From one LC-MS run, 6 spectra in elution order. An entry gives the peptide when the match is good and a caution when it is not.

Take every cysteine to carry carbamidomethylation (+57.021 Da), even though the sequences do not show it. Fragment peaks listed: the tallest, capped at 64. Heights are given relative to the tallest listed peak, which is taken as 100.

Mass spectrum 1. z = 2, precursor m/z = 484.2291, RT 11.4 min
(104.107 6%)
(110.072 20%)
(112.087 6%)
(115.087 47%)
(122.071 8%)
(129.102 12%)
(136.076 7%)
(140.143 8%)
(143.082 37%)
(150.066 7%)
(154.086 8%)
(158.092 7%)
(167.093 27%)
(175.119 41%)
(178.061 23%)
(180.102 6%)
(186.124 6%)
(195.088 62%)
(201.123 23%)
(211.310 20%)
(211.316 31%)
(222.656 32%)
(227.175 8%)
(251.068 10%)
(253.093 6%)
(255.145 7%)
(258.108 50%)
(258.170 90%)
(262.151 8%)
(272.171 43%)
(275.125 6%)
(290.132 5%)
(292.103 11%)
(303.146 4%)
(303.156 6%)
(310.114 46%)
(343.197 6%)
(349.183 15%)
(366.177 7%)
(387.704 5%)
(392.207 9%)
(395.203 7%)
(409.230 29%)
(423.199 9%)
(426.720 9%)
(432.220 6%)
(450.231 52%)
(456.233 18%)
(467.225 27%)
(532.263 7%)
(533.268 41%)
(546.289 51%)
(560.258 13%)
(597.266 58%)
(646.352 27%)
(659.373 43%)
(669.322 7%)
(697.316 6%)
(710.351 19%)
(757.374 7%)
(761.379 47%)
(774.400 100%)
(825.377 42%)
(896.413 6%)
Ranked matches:
#1 AADLM[Oxidation]TSSR 99%
Matched peaks: 112.087 (R-NH3 immonium) | 115.087 (a2) | 143.082 (b2) | 158.092 (y1-NH3) | 175.119 (y1) | 258.108 (b3) | 262.151 (y2) | 290.132 (y5-H2O²⁺) | 349.183 (y3) | 432.220 (y4-H2O) | 450.231 (y4) | 533.268 (y5-CH4SO) | 597.266 (y5) | 646.352 (y6-CH4SO) | 710.351 (y6) | 761.379 (y7-CH4SO) | 825.377 (y7) | 896.413 (y8)

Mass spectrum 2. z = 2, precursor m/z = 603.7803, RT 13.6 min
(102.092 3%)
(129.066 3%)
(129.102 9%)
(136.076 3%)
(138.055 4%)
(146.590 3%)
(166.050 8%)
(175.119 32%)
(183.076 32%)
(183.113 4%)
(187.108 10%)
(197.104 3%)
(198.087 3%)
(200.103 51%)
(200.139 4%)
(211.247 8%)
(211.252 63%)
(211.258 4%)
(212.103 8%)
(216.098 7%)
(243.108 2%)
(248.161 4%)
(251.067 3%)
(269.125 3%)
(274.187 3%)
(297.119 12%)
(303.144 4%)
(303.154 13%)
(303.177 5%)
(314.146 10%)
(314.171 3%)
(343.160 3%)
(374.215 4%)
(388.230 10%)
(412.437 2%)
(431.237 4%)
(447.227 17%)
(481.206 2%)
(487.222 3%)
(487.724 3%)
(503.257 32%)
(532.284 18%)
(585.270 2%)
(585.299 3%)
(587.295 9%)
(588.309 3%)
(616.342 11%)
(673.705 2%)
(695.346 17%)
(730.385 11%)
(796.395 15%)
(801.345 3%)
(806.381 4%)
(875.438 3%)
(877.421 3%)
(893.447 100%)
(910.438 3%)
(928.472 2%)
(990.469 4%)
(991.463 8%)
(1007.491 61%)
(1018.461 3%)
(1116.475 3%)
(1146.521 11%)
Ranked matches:
#1 TNNM[Oxidation]NIN[Deamidated]NVR 98%
Matched peaks: 175.119 (y1) | 198.087 (b2-H2O) | 216.098 (b2) | 274.187 (y2) | 388.230 (y3) | 487.724 (y8-NH3²⁺) | 503.257 (y4) | 616.342 (y5) | 730.385 (y6) | 877.421 (y7) | 991.463 (y8)

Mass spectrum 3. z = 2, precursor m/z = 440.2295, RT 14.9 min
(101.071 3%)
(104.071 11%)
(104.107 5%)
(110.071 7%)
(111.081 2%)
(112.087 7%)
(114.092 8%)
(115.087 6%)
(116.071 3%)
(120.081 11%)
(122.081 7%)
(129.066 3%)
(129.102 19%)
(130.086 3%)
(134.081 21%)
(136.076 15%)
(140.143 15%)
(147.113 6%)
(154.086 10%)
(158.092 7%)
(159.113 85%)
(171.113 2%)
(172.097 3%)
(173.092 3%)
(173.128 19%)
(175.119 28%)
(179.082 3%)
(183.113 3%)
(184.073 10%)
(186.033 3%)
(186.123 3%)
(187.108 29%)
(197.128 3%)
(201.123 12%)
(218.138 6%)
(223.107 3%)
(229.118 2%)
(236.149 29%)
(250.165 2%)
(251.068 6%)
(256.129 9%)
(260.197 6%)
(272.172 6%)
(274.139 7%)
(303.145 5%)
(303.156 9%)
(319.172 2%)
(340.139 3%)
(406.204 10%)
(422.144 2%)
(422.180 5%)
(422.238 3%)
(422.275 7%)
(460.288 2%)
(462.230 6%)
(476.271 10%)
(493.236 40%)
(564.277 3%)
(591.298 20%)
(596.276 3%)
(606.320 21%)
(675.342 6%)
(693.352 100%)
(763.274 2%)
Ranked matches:
#1 SVSLSSSGR 99%
Matched peaks: 112.087 (R-NH3 immonium) | 158.092 (y1-NH3) | 159.113 (a2) | 173.128 (int. SL-CO) | 175.119 (y1) | 183.113 (int. SL-H2O) | 187.108 (b2) | 201.123 (int. SL) | 256.129 (b3-H2O) | 274.139 (b3) | 319.172 (y3) | 406.204 (y4) | 493.236 (y5) | 606.320 (y6) | 675.342 (y7-H2O) | 693.352 (y7)

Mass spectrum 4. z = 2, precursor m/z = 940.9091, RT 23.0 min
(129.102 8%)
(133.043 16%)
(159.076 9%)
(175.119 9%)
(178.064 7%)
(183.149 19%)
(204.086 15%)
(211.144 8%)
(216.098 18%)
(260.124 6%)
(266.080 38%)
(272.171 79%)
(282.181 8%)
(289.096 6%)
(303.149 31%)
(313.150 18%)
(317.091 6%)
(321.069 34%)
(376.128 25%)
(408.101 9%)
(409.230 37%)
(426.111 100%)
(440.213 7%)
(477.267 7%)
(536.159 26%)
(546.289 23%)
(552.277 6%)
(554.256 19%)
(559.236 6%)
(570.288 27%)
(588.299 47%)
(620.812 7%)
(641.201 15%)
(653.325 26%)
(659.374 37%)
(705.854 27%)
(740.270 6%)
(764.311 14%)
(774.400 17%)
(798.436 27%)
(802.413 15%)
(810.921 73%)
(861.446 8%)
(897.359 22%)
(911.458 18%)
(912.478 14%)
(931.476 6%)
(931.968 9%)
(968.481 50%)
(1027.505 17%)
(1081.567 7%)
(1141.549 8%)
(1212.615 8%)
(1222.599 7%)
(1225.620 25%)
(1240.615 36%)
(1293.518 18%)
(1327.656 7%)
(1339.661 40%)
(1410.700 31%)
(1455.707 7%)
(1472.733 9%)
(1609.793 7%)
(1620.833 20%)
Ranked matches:
#1 KQETTPINDNVSQCCS 99%
Matched peaks: 133.043 (C(cam) immonium) | 266.080 (y2) | 376.128 (int. SQC) | 408.101 (y3-H2O) | 426.111 (y3) | 440.213 (int. PIND) | 536.159 (y4-H2O) | 554.256 (int. PINDN) | 570.288 (b5-H2O) | 588.299 (b5) | 620.812 (b11²⁺) | 641.201 (y5) | 653.325 (int. PINDNV) | 740.270 (y6) | 798.436 (b7) | 912.478 (b8) | 1027.505 (b9) | 1141.549 (b10) | 1212.615 (a11) | 1222.599 (b11-H2O) | 1240.615 (b11) | 1293.518 (y11) | 1327.656 (b12) | 1455.707 (b13)

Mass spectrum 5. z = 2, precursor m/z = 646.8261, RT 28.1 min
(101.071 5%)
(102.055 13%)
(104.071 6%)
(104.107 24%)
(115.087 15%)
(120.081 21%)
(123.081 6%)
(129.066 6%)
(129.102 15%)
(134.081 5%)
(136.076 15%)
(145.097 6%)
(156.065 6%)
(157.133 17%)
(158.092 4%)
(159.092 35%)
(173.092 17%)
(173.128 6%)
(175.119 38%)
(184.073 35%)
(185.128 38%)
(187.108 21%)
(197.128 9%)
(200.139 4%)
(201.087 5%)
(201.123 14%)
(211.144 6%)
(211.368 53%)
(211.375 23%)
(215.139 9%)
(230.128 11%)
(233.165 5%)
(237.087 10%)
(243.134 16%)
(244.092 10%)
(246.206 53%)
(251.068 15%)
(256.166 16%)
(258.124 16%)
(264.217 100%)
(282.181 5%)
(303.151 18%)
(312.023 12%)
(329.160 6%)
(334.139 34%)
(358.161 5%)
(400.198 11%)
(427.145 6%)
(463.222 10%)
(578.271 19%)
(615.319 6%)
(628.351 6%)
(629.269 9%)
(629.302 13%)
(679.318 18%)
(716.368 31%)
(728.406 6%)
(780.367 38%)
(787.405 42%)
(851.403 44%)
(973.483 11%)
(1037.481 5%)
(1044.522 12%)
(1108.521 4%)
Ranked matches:
#1 IAAWATTGQM[Oxidation]AR 75%
#2 none of these 25%
Matched peaks: 101.071 (Q immonium) | 157.133 (a2) | 158.092 (y1-NH3) | 159.092 (W immonium) | 175.119 (y1) | 185.128 (b2) | 256.166 (b3) | 329.160 (int. AAW) | 400.198 (int. AAWA) | 578.271 (y5) | 615.319 (y6-CH4SO) | 679.318 (y6) | 716.368 (y7-CH4SO) | 780.367 (y7) | 787.405 (y8-CH4SO) | 851.403 (y8) | 973.483 (y9-CH4SO) | 1037.481 (y9) | 1044.522 (y10-CH4SO) | 1108.521 (y10)

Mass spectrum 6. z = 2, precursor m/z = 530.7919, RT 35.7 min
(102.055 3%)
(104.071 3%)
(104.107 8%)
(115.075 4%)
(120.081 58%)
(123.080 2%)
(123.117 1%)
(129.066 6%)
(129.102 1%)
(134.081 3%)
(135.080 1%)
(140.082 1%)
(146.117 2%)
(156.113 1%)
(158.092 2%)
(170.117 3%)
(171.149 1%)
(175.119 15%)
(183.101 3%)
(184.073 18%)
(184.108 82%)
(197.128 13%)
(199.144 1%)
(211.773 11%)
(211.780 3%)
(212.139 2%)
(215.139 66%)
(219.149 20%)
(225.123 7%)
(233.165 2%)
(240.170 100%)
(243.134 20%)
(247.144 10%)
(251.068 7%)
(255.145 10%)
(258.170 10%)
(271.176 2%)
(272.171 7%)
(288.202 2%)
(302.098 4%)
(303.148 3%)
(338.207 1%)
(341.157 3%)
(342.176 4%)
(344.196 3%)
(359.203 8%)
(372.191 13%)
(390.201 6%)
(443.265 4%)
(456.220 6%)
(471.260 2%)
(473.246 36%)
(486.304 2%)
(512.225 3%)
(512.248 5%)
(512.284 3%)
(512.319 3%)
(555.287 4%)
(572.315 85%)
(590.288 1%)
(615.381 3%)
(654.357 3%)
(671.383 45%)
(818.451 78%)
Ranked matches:
#1 EIFVVNSPR 99%
Matched peaks: 102.055 (a1) | 120.081 (F immonium) | 158.092 (y1-NH3) | 171.149 (int. VV-CO) | 175.119 (y1) | 199.144 (int. VV) | 215.139 (a2) | 219.149 (int. FV-CO) | 225.123 (b2-H2O) | 243.134 (b2) | 247.144 (int. FV) | 255.145 (y2-NH3) | 272.171 (y2) | 342.176 (y3-NH3) | 359.203 (y3) | 372.191 (b3-H2O) | 390.201 (b3) | 456.220 (y4-NH3) | 471.260 (b4-H2O) | 473.246 (y4) | 555.287 (y5-NH3) | 572.315 (y5) | 654.357 (y6-NH3) | 671.383 (y6) | 818.451 (y7)

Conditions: A palaeoproteomic workflow was tested on laboratory paint reconstructions (mock-ups with egg or animal glue binders and various pigments, sampled as large and small samples) and then applied to micro-samples from a 15th-century panel painting to identify proteinaceous binders and their species of origin. This run is the large sample from paint mock-up C. Recorded for this sample: material: paint reconstruction (mock-up). The proteins were cleaved with trypsin. Ion dissociation was performed by HCD.